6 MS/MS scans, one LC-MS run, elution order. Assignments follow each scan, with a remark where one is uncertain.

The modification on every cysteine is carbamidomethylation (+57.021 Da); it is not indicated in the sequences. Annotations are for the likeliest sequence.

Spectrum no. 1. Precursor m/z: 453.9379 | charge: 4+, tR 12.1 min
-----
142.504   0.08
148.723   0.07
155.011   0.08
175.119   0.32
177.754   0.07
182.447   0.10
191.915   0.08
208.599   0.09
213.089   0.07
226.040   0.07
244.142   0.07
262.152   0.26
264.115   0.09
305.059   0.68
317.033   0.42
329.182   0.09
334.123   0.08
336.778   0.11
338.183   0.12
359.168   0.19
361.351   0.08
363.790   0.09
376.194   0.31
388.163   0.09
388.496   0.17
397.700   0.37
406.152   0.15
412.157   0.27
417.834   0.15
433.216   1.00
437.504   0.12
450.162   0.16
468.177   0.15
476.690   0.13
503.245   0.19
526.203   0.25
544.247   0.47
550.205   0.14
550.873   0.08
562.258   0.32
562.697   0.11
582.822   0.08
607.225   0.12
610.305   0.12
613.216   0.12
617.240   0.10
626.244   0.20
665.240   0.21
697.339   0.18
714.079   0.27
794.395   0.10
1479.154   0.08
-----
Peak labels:
175.119 y1 +R
262.152 y2 +S
376.194 y3 +N
433.216 y4 +G
562.258 y5 +E
450.162 y8 2+ +PSD(ca)
550.205 y10 2+ +AE
607.225 y11 2+ +N
329.182 b3 +KAE
503.245 b5 +SS
626.244 b12 2+
244.142 y2-H2O
359.168 y3-NH3
208.599 y4-NH3 2+
544.247 y5-H2O
617.240 b12-H2O 2+
Assignment: KAESSPNAEPSDEGNSR and a calcium ion in place of two protons (+37.947 Da), position not fixed by the fragments (90%)
Protein's organism: Mus musculus
Measured neutral mass: 1811.722 Da

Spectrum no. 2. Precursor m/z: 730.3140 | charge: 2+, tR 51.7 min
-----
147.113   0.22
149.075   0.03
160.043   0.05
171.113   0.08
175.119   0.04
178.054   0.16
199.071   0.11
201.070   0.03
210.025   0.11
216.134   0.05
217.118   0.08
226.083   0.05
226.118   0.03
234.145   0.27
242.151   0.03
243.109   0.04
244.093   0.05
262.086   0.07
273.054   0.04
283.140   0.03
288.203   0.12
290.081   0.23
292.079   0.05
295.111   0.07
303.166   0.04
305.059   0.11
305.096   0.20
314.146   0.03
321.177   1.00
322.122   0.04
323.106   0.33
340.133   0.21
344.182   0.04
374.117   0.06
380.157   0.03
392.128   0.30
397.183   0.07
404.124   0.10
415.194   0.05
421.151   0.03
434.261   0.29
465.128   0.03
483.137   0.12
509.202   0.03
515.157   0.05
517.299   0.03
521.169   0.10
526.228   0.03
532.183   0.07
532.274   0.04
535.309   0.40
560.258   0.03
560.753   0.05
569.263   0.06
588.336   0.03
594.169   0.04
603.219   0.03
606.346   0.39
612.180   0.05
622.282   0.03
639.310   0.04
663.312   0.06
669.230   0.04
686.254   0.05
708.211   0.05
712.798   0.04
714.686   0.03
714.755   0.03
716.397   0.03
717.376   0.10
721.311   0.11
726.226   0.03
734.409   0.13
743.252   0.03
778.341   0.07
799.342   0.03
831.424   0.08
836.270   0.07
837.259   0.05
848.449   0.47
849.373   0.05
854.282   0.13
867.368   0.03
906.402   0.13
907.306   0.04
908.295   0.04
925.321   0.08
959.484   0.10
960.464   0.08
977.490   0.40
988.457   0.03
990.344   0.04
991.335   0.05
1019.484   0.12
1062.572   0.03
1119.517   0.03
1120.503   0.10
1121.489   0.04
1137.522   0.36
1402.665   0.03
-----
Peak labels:
147.113 y1 +K
234.145 y2 +S
321.177 y3 +S
434.261 y4 +I
535.309 y5 +T
606.346 y6 +A
734.409 y7 +Q
848.449 y8 +N
977.490 y9 +E
1137.522 y10 +C
569.263 y10 2+
323.106 b2 +(fo)-YM
483.137 b3 +C
612.180 b4 +E
726.226 b5 +N
854.282 b6 +Q
925.321 b7 +A
216.134 y2-H2O
217.118 y2-NH3
303.166 y3-H2O
517.299 y5-H2O
588.336 y6-H2O
716.397 y7-H2O
717.376 y7-NH3
831.424 y8-NH3
959.484 y9-H2O
960.464 y9-NH3
1119.517 y10-H2O
1120.503 y10-NH3
560.258 y10-H2O 2+
560.753 y10-NH3 2+
305.096 b2-H2O
465.128 b3-H2O
594.169 b4-H2O
708.211 b5-H2O
836.270 b6-H2O
837.259 b6-NH3
907.306 b7-H2O
908.295 b7-NH3
295.111 a2
721.311 precursor-H2O 2+
226.083 internal EN-H2O
243.109 internal NQ
244.093 internal EN
262.086 internal CE-CO
290.081 internal CE
292.079 internal MC
314.146 internal NQA
404.124 internal CEN
415.194 internal NQAT
532.183 internal CENQ
Assignment: (fo)-YMCENQATISSK (55%)
Measured neutral mass: 1458.613 Da

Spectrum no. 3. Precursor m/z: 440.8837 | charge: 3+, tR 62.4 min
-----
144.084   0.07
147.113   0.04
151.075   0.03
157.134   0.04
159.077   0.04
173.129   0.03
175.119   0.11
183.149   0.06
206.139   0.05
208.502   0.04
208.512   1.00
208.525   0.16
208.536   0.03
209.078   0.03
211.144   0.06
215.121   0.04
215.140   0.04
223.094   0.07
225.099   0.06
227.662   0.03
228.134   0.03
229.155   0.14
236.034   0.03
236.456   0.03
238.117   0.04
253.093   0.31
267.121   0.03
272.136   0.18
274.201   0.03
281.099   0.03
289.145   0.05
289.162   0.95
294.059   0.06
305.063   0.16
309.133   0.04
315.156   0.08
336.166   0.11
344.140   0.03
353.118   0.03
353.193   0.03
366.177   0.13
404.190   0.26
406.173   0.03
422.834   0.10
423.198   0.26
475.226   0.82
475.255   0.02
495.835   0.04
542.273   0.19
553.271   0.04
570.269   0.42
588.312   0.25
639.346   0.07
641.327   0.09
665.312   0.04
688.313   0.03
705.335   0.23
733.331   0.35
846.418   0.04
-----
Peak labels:
175.119 y1 +R
404.190 y3 +NS(fo)
475.226 y4 +A
238.117 y4 2+
588.312 y5 +I
253.093 b2 +DH
366.177 b3 +L
423.198 b4 +G
570.269 b5 +F
733.331 b6 +Y
846.418 b7 +I
272.136 y2-H2O
225.099 a2
542.273 a5
705.335 a6
Assignment: DHLGFYIANS(fo)R (85%)
Calculated mass: 1319.6258 Da
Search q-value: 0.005
Protein's organism: Mus musculus
Measured neutral mass: 1319.629 Da

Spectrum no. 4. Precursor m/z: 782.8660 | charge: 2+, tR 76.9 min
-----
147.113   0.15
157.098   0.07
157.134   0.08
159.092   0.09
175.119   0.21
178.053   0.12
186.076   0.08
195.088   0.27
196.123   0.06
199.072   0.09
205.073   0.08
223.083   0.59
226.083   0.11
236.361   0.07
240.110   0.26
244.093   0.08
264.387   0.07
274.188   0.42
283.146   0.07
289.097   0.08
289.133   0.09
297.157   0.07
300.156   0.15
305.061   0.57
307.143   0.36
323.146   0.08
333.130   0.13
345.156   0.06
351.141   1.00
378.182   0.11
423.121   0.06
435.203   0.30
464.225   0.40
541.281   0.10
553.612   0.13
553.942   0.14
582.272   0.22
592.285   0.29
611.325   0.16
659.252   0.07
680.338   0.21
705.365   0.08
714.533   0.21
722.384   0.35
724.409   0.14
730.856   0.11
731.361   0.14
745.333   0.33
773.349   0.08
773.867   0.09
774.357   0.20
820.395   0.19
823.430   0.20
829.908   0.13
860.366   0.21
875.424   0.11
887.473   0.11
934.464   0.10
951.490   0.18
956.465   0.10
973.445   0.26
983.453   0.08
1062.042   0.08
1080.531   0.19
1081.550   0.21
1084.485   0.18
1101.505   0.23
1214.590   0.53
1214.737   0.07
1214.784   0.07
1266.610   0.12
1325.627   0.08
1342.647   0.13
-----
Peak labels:
147.113 y1 +K
307.143 y2 +C
378.182 y3 +A
435.203 y4 +G
582.272 y5 +F
745.333 y6 +Y
860.366 y7 +D
973.445 y8 +L
1101.505 y9 +Q
1214.590 y10 +L
1342.647 y11 +Q
223.083 b2 +(fo)-GH
351.141 b3 +Q
464.225 b4 +L
592.285 b5 +Q
705.365 b6 +L
820.395 b7 +D
983.453 b8 +Y
289.133 y2-H2O
1084.485 y9-NH3
1325.627 y11-NH3
205.073 b2-H2O
333.130 b3-H2O
195.088 a2
323.146 a3
773.867 precursor-H2O 2+
774.357 precursor-NH3 2+
289.097 internal GAC
Assignment: (fo)-GHQLQLDYFGACK (90%)
Calculated mass: 1563.7140 Da
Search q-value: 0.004
Protein's organism: Mus musculus
Measured neutral mass: 1563.717 Da

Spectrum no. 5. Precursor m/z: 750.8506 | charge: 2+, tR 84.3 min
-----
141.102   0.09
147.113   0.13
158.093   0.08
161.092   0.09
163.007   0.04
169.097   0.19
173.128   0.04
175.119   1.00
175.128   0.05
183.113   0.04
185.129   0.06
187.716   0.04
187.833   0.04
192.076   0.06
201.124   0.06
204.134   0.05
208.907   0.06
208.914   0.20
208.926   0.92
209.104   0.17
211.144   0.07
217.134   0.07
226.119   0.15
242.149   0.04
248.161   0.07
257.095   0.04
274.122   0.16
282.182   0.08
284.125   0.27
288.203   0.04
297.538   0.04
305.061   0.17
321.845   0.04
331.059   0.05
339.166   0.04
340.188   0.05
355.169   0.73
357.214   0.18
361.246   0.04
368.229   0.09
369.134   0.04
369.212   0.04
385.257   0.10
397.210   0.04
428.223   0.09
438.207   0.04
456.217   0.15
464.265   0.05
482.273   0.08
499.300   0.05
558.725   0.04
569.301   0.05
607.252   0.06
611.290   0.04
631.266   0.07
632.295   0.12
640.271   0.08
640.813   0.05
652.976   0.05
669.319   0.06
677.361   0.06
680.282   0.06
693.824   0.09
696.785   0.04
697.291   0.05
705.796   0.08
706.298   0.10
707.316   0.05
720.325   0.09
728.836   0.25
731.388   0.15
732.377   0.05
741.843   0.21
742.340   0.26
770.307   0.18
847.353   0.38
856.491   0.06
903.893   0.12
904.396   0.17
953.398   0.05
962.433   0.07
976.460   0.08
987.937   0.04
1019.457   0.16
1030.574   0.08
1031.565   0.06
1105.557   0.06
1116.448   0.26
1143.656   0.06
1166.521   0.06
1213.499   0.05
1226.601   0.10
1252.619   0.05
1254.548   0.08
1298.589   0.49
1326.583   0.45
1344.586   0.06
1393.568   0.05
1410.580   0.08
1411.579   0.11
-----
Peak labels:
175.119 y1 +R
288.203 y2 +L
385.257 y3 +P
499.300 y4 +N
731.388 y6 +MT
640.813 y11 2+
669.319 y12 2+ +G
770.307 b7
1116.448 b10 +MTN
1213.499 b11 +P
1326.583 b12 +L
158.093 y1-NH3
368.229 y3-NH3
482.273 y4-NH3
962.433 y8-NH3
1019.457 y9-NH3
1166.521 y10-NH3
632.295 y11-NH3 2+
1298.589 a12
741.843 precursor-H2O 2+
742.340 precursor-NH3 2+
Assignment: YGPFGPEMTNPLR with a sodium ion in place of a proton (+21.982 Da) (unlocalised) (90%)
Protein's organism: Mus musculus
Measured neutral mass: 1499.687 Da

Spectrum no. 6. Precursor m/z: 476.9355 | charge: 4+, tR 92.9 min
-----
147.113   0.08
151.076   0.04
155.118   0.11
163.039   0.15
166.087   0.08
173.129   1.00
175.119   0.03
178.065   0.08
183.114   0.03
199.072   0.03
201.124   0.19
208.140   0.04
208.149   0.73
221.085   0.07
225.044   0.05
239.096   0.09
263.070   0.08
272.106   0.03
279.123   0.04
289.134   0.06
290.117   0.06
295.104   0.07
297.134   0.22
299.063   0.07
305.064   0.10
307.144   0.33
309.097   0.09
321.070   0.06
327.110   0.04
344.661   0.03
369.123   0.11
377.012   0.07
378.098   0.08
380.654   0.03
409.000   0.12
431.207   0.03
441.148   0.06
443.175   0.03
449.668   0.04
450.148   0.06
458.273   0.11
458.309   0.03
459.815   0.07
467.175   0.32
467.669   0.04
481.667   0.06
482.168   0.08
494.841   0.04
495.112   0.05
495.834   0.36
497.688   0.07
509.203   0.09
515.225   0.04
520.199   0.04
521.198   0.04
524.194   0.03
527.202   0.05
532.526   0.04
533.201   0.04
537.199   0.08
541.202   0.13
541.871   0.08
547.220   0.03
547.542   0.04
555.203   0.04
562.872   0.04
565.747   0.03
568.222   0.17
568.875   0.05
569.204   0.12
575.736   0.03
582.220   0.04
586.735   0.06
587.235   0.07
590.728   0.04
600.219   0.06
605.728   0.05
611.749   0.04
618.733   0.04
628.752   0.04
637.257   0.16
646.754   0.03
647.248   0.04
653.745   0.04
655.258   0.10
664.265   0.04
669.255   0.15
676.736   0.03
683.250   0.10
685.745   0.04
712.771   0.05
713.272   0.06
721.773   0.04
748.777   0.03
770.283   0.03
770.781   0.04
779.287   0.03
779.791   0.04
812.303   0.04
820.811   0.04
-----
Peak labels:
147.113 y1 +K
307.144 y2 +C
467.175 y3 +C
568.222 y4 +T
555.203 y8 2+
590.728 y9 2+ +A
664.265 y10 2+ +F
721.773 y11 2+ +D
779.287 y12 2+ +D
201.124 b2 +TV
289.134 y2-H2O
290.117 y2-NH3
450.148 y3-NH3
482.168 y7-H2O 2+
655.258 y10-H2O 2+
712.771 y11-H2O 2+
770.283 y12-H2O 2+
770.781 y12-NH3 2+
183.114 b2-H2O
173.129 a2
378.098 internal M(ox)DD
713.272 y11-H2O 2+ isotope
779.791 y12 2+ isotope
Assignment: TVM(ox)DDFAQFLDTCCK plus a calcium ion in place of two protons (+37.947 Da), site not determined (90%)
Protein's organism: Mus musculus
Measured neutral mass: 1903.713 Da

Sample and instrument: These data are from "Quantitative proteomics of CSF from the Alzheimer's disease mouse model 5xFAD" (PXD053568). Sample species: Mus musculus. The sample: material: cerebrospinal fluid. Digestion was done with trypsin. The instrument in this experiment was Q Exactive HF; ions were fragmented by HCD.